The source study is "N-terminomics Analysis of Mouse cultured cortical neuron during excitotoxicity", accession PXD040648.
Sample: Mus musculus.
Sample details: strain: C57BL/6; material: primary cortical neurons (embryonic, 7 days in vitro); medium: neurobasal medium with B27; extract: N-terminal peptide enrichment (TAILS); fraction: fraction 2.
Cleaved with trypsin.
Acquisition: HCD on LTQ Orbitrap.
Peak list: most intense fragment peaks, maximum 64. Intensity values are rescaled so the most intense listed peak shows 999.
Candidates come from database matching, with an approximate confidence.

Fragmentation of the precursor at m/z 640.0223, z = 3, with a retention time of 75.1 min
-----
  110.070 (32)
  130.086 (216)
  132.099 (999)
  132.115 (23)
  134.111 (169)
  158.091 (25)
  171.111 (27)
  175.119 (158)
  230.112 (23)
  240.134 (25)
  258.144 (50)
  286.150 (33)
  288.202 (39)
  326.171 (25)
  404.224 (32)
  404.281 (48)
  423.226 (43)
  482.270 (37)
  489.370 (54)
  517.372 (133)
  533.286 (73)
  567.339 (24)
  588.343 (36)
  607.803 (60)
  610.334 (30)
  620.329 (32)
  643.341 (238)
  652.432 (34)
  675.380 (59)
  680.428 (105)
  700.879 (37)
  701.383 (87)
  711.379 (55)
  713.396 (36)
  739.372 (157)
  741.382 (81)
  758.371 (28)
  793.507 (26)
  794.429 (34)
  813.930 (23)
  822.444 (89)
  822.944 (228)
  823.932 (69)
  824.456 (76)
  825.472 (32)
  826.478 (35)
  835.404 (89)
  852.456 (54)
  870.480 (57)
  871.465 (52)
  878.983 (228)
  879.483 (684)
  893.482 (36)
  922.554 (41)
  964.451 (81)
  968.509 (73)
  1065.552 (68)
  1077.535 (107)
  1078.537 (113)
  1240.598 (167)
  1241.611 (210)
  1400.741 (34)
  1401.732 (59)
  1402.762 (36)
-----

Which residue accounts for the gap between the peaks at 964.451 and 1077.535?
The two peaks differ by 113.084; this matches leucine or isoleucine (L/I), residue mass 113.084.

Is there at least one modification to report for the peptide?
The answer is yes: a deuterated dimethyl label on the N-terminus, a deuterated dimethyl label on K6 and carbamidomethylation on C10.

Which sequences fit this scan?
(+32.06)-EIGSVK(+32.06)YLEC(+57.02)SALTQR (fairly high, 90%)

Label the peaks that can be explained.
175.119 -> y1 | 404.224 -> y3 | 588.343 -> y5 | 675.380 -> y6 | 835.404 -> y7 | 964.451 -> y8 | 1077.535 -> y9 | 1240.598 -> y10 | 1400.741 -> y11 | 700.879 -> y11²⁺ | 822.444 -> y14²⁺ | 878.983 -> y15²⁺ | 1401.732 -> b12 | 701.383 -> b12²⁺ | 158.091 -> y1-NH3 | 286.150 -> y2-NH3 | 813.930 -> y14-NH3²⁺ | 870.480 -> y15-NH3²⁺ | 134.111 -> a1 | 240.134 -> IGS-H2O internal | 258.144 -> IGS internal | 404.281 -> GSVK(+32.06) internal | 1078.537 -> y9 M+1 | 1241.611 -> y10 M+1